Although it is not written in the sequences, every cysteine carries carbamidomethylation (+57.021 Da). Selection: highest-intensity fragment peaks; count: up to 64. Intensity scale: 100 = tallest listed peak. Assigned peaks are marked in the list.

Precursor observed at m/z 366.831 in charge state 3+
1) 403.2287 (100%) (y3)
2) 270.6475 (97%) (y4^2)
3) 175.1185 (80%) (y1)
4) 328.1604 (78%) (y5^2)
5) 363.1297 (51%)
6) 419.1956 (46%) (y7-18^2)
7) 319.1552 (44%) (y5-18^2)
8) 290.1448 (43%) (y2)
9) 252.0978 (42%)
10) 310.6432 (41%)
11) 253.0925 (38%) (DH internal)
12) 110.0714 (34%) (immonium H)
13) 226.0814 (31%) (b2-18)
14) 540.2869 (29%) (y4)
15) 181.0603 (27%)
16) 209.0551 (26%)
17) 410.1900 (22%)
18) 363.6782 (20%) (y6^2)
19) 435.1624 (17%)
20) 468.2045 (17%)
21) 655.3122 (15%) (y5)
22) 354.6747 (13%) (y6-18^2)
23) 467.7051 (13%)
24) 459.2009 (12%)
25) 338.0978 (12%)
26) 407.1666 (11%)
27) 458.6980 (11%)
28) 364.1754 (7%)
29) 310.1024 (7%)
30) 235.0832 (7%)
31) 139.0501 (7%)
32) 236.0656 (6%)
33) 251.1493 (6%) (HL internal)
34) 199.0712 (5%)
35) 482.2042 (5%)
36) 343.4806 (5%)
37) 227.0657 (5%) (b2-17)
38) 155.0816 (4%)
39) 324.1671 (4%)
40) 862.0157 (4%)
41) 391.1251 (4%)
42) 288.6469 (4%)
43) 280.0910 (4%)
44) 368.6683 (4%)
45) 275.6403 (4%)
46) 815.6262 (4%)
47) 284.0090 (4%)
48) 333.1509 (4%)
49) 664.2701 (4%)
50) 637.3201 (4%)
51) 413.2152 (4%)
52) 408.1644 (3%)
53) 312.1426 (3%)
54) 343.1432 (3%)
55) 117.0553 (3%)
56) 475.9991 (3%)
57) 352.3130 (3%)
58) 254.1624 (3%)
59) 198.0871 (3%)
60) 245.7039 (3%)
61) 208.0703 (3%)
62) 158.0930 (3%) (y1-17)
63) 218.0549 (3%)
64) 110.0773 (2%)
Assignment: ENEADHLDR
Confidence in the match: 0.99
Mods: none | Calculated mass: 1097.4738 Da | Share of listed intensity explained: 61% | Backbone bonds with an ion: 6 of 8 | From protein: LIM/homeobox protein Lhx9 (LHX9, Q9NQ69) | Location: 248-256

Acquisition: Biological source: Homo sapiens. The experiment used HCD for fragmentation.